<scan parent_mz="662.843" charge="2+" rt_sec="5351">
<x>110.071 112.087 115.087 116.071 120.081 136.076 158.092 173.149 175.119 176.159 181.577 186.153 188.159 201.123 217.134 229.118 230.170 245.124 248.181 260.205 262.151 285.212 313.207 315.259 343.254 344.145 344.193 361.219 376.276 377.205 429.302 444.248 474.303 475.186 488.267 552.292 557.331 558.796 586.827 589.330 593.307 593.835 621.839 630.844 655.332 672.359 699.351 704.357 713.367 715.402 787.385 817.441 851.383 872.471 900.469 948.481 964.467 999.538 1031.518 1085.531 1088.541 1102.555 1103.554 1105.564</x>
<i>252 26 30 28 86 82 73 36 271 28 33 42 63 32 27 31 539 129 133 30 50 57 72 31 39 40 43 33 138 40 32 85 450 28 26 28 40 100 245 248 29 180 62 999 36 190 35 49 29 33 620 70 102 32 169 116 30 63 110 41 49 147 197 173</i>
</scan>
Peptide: (tmt)-M(ox)MLDDIVSR
Reliability: high, 99%
Mods: a TMT 6/10/11-plex tag on the N-terminus and oxidation on M1
Molecular formula: C52[13C]4H98N13[15N]O18S2
Monoisotopic mass: 1323.6729 Da
From protein: Far upstream element-binding protein 2 (Khsrp, Q3U0V1)
Position in protein: 207-215
Measured neutral mass: 1323.671 Da
Residues whose order the peaks leave open: none
Assigned peaks: 175.12 = y(1) | 262.15 = y(2) | 361.22 = y(3) | 474.30 = y(4) | 589.33 = y(5) | 704.36 = y(6) | 817.44 = y(7) | 948.48 = y(8) | 377.21 = b(1) | 851.38 = b(5) | 964.47 = b(6) | 158.09 = y(1)-NH3 | 245.12 = y(2)-NH3 | 344.19 = y(3)-NH3 | 444.25 = b(2)-CH4SO | 557.33 = b(3)-CH4SO | 672.36 = b(4)-CH4SO | 787.39 = b(5)-CH4SO | 900.47 = b(6)-CH4SO | 999.54 = b(7)-CH4SO | 630.84 = parent-CH4SO++ | 344.15 = LDD internal | 475.19 = MLDD internal | 112.09 = immonium R-NH3 | 230.17 = tag ion

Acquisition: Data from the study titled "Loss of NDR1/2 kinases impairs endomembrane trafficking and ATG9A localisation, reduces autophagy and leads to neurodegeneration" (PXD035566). Sample: Mus musculus. Sample conditions: strain: C57BL/6J background; material: hippocampus; time: postnatal day 20; extract: total proteome (phospho-enrichment flow-through), high-pH reversed-phase fraction; tmt mix: 5 control and 5 Ndr1/2 double knockout hippocampi; fraction: high-pH fraction 4. The peptides come from proteins digested with trypsin. The mass spectrometer used was Orbitrap Eclipse, with HCD as the fragmentation method.